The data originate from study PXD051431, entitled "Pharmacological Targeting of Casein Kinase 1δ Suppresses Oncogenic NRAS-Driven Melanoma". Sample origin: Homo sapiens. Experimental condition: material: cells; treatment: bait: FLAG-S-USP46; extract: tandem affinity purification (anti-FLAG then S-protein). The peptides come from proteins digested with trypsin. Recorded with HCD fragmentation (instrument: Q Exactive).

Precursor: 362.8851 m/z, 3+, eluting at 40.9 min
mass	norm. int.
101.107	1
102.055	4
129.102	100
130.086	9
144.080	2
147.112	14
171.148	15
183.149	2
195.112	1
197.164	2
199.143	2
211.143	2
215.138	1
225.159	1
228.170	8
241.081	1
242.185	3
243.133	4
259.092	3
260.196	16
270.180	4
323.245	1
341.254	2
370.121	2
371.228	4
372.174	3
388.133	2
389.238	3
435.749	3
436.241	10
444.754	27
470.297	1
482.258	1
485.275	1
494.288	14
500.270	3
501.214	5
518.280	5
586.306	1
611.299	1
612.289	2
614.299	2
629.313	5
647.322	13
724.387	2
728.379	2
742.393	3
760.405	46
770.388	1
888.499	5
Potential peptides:
1. VVKLEEELK (prob. 99%)
Chemical formula: C49H87N11O16; Calculated mass: 1085.6332 Da; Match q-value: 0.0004; From protein: Angiomotin (AMOT, Q4VCS5)
Fragment matches:
m/z 147.112: y1+
m/z 260.196: y2+
m/z 389.238: y3+
m/z 518.280: y4+
m/z 647.322: y5+
m/z 760.405: y6+
m/z 888.499: y7+
m/z 444.754: y7++
m/z 494.288: y8++
m/z 199.143: b2+
m/z 129.102: y1-H2O+
m/z 130.086: y1-NH3+
m/z 242.185: y2-H2O+
m/z 371.228: y3-H2O+
m/z 500.270: y4-H2O+
m/z 629.313: y5-H2O+
m/z 742.393: y6-H2O+
m/z 435.749: y7-H2O++
m/z 436.241: y7-NH3++
m/z 171.148: a2+
m/z 215.138: int LE-CO
m/z 228.170: int VK
m/z 241.081: int EE-H2O
m/z 243.133: int LE
m/z 259.092: int EE
m/z 341.254: int VKL
m/z 370.121: int EEE-H2O
m/z 372.174: int LEE
m/z 388.133: int EEE
m/z 470.297: int VKLE
m/z 501.214: int LEEE
m/z 101.107: imm. K
m/z 102.055: imm. E